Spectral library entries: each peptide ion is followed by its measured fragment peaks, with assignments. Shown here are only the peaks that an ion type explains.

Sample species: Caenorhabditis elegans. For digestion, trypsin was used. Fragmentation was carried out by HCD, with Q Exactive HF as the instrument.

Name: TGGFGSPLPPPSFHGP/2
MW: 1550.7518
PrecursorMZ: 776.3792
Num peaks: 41
110.072 5 immonium H
116.071 2 y1
120.081 18 immonium F
159.076 3 b2
173.092 2 y2
177.102 2 int GF-CO
183.149 4 int PL-CO
195.113 1 int PP
205.097 2 int GF
211.144 4 int PL
216.098 8 b3
262.119 3 int GGF
292.129 1 int FGS
310.151 5 y3
319.140 2 int GGFG
335.171 7 a4
349.150 2 int GFGS
363.166 2 b4
402.178 3 b5-H2O
418.209 14 y8++
420.188 2 b5
479.226 3 a6
489.210 10 b6-H2O
507.220 4 b6
586.262 2 b7-H2O
604.272 2 b7
641.304 9 y6
663.325 7 int PPPSFH
681.336 3 b14-H2O++
689.367 2 a8
699.346 7 b8-H2O
717.358 5 b8
720.347 4 y7-H2O
738.357 22 y7
817.399 2 y8-H2O
835.410 100 y8
930.483 2 y9-H2O
948.495 3 y9
1045.547 23 y10
1132.580 4 y11
1189.602 5 y12
Confidence in the match: highly likely, 90%

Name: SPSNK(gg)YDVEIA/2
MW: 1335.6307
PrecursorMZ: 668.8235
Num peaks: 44
102.055 31 immonium E
136.076 28 immonium Y
157.097 25 a2
185.092 26 b2
187.108 17 int DV-CO
201.123 11 int VE-CO
203.139 91 y2
215.103 13 int DV
215.139 28 int EI-CO
225.123 14 int EI-H2O
229.118 24 int VE
243.134 15 int EI
272.124 7 b3
279.098 15 int YD
314.171 6 y3-H2O
332.181 5 y3
344.145 11 int DVE
368.157 5 b4-H2O
378.166 5 int YDV
386.168 9 b4
453.701 14 b7++
494.228 5 b8-H2O++
503.235 14 b8++
507.209 7 int YDVE
541.273 9 int PSNK(gg)
558.751 11 b9-H2O++
567.757 20 b9++
611.278 4 b5-NH3
620.304 6 int K(gg)YDV
628.305 22 b5
704.338 8 int PSNK(gg)Y
791.369 19 b6
819.364 5 int PSNK(gg)YD
888.381 7 b7-H2O
889.373 4 b7-NH3
906.396 33 b7
977.471 5 a8
987.454 6 b8-H2O
988.444 6 b8-NH3
1005.465 36 b8
1106.513 7 a9
1116.497 14 b9-H2O
1117.487 16 b9-NH3
1134.507 100 b9
Confidence in the match: almost certain, 98%

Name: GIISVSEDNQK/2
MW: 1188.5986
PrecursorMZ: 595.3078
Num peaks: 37
84.045 7 immonium E-H2O
84.081 21 immonium K-NH3
86.097 100 immonium L/I
87.056 2 immonium N
101.071 4 immonium Q
102.055 7 immonium E
129.102 15 y1-H2O
130.086 4 y1-NH3
143.118 34 a2
147.113 7 y1
159.113 4 int SV-CO
169.097 3 int SV-H2O
171.113 26 b2
173.129 6 int IS-CO
183.113 3 int IS-H2O
187.108 6 int SV
201.123 14 int IS
217.082 3 int SE
258.145 5 y2-NH3
275.171 3 y2
284.197 9 b3
353.218 9 b4-H2O
371.229 5 b4
372.188 2 y3-NH3
389.214 8 y3
446.151 2 int SEDN
452.288 2 b5-H2O
487.214 2 y4-NH3
504.242 7 y4
633.285 7 y5
703.289 4 y6-NH3
720.316 40 y6
819.384 18 y7
888.403 3 y8-H2O
889.395 3 y8-NH3
906.416 42 y8
1019.502 10 y9
Confidence in the match: almost certain, 99%